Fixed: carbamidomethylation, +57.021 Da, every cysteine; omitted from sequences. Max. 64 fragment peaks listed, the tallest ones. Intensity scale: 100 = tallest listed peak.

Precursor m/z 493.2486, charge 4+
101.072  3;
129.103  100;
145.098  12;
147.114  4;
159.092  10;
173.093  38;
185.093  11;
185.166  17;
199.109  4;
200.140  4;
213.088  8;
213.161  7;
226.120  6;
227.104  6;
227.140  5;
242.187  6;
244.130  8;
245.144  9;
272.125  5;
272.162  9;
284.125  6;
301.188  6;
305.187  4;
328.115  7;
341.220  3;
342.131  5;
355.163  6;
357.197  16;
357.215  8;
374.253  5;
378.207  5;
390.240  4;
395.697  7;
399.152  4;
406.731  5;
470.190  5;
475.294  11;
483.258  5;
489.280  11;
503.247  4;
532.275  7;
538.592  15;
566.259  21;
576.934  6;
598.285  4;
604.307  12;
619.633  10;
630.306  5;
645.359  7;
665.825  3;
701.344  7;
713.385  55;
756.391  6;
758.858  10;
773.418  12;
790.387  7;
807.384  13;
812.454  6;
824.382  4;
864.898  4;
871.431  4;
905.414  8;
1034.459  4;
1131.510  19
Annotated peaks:
147.114 y1
374.253 y3
489.280 y4
245.144 y4^2
604.307 y5
790.387 y6
395.697 y6^2
905.414 y7
1034.459 y8
1131.510 y9
566.259 y9^2
630.306 y10^2
665.825 y11^2
701.344 y12^2
758.858 y13^2
807.384 y14^2
538.592 y14^3
864.898 y15^2
576.934 y15^3
619.633 y16^3
242.187 b2
357.215 b3
129.103 y1-H2O
200.140 y2-H2O
284.125 int(PDA)
328.115 int(DPD)
342.131 int(PED)
355.163 int(PDAA)
399.152 int(DPDA)
483.258 int(PDAAK)
159.092 immonium W
Potential peptides:
- IKDPDAAKPEDWDDRAK, very strong, 99%
PTMs: none
Chemical formula: C85H132N24O30
Precursor mass error: +5.7 ppm
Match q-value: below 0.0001
From protein: Calreticulin (CALR, P52193)
Residues: 208-224
Organism: Bos taurus
Neutral mass: 1968.965 Da
Residues the ladder does not order: R15-A16

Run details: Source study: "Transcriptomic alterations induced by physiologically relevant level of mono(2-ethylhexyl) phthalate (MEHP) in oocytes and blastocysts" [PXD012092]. In terms of species, the sample is from Bos taurus. Sample details: material: in vitro matured oocytes (pool of 200). The peptides result from digestion with trypsin. Note that the instrument was Q Exactive.